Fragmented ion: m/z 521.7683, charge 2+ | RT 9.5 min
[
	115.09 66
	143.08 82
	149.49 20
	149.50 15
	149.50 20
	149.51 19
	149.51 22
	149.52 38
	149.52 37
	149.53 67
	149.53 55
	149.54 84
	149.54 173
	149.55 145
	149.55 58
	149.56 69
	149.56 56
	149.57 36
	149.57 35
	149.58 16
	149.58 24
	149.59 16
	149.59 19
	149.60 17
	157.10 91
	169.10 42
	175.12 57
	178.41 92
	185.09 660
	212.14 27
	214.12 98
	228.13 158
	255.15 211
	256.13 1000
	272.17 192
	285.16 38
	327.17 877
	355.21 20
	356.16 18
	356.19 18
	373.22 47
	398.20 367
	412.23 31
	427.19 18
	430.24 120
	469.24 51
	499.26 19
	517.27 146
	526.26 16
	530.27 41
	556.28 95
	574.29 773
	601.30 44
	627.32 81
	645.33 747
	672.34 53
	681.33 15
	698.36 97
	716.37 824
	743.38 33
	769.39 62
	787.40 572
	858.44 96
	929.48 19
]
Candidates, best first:
1. [+42.0106]-AAAAAAGSGTPR [confident]
Mods: acetylation on the N-terminus
Formula: C42H71N15O16
Monoisotopic mass: 1041.5203 Da
Error: +1.7 ppm
Explained intensity: 84%
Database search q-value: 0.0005
Protein: DNA polymerase epsilon subunit 4 (POLE4, Q9NR33)
Species: Homo sapiens
Ion assignments: 115.09 -> int(AA-CO), 143.08 -> int(AA), 157.10 -> a2, 175.12 -> y1, 185.09 -> b2, 214.12 -> int(AAA), 228.13 -> a3, 255.15 -> y2-NH3, 256.13 -> b3, 272.17 -> y2, 285.16 -> int(AAAA), 327.17 -> b4, 355.21 -> y3-H2O, 356.19 -> y3-NH3, 373.22 -> y3, 398.20 -> b5, 412.23 -> y4-H2O, 430.24 -> y4, 469.24 -> b6, 499.26 -> y5-H2O, 517.27 -> y5, 526.26 -> b7, 556.28 -> y6-H2O, 574.29 -> y6, 627.32 -> y7-H2O, 645.33 -> y7, 698.36 -> y8-H2O, 716.37 -> y8, 769.39 -> y9-H2O, 787.40 -> y9, 858.44 -> y10, 929.48 -> y11

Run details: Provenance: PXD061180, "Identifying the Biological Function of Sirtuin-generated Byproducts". Taxon: Homo sapiens. Experimental condition: strain: HCT116; material: cell lysate; extract: soluble fraction after 48-58 °C heat gradient; multiplexed treatments: water control, O-acetyl-ADP-ribose, ADP-ribose, nicotinamide, NAD, AMP (1 mM each). enzyme=trypsin. Mass spectrometer: Orbitrap Fusion Lumos. Fragmentation method: HCD.